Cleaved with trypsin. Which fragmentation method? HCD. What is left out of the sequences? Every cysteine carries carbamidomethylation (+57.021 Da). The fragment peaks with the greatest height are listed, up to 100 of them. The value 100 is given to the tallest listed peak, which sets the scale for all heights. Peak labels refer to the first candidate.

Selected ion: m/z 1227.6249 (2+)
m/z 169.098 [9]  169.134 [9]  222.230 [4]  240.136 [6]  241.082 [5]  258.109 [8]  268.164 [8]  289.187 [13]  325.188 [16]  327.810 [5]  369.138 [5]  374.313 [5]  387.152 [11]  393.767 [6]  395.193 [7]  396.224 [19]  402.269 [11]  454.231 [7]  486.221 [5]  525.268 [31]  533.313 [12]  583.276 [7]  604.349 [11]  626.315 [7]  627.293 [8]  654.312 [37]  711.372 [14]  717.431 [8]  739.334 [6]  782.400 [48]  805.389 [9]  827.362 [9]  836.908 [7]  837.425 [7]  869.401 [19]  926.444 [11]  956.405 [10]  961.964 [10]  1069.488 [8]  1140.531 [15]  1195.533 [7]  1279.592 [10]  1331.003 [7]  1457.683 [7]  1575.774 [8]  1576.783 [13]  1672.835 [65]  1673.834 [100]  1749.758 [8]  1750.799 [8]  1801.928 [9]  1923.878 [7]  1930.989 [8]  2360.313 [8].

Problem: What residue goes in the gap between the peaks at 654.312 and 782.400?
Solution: Between the peaks lies a gap of 128.088, matching lysine (K), for which the residue mass is 128.095.

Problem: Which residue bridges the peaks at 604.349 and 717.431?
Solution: Observed difference: 113.082. Matching residue: leucine or isoleucine (L/I). Residue mass: 113.084.

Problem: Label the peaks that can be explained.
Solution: 169.098 b2, 258.109 int(QE), 268.164 b3, 289.187 y3, 325.188 int(PVQ), 369.138 int(QEE-H2O), 387.152 int(QEE), 395.193 int(PPAE), 396.224 b4, 402.269 y4, 454.231 int(PVQE), 486.221 int(VQEE), 525.268 b5, 533.313 y5, 604.349 y6, 626.315 a6, 654.312 b6, 717.431 y7, 782.400 b7, 836.908 y16++, 869.401 b16++, 1575.774 y15, 1576.783 y15 isotope, 1672.835 y16, 1673.834 y16 isotope

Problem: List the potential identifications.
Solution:
1. APVQEEKPPAEMTEAEIAMLAAK (99%)